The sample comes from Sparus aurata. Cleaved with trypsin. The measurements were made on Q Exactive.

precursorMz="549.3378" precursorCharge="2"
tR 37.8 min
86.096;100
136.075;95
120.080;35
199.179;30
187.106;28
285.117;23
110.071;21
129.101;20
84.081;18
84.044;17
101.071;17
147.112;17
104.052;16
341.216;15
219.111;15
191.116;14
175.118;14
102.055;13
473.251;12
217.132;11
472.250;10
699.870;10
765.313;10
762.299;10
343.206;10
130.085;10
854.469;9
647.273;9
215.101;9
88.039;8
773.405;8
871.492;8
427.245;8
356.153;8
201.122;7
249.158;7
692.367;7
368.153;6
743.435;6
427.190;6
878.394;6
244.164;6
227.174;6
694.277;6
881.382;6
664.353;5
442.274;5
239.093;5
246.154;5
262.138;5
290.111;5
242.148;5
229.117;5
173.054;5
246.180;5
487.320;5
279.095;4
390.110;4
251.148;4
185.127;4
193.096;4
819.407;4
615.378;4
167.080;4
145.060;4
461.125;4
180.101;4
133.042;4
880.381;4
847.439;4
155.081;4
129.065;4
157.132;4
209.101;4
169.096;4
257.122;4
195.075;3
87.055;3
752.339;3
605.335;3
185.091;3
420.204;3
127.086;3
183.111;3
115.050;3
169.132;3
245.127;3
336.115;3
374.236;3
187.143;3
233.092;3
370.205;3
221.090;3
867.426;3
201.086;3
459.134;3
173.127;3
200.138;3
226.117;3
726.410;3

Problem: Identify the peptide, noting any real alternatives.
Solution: IIQQQLQVK
Confidence in the match: confident

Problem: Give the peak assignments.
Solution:
- 84.044: imm Q-NH3
- 84.081: imm K-NH3
- 86.096: imm L/I
- 101.071: imm Q
- 129.101: y1-H2O
- 130.085: y1-NH3
- 147.112: y1
- 199.179: a2
- 227.174: b2
- 244.164: y4 2+
- 246.180: y2
- 341.216: internal LQV
- 370.205: internal IQQ
- 374.236: y3
- 487.320: y4
- 615.378: y5
- 726.410: y6-NH3
- 743.435: y6
- 854.469: y7-NH3
- 871.492: y7

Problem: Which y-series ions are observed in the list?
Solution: y1, y2, y3, y4, y5, y6 and y7.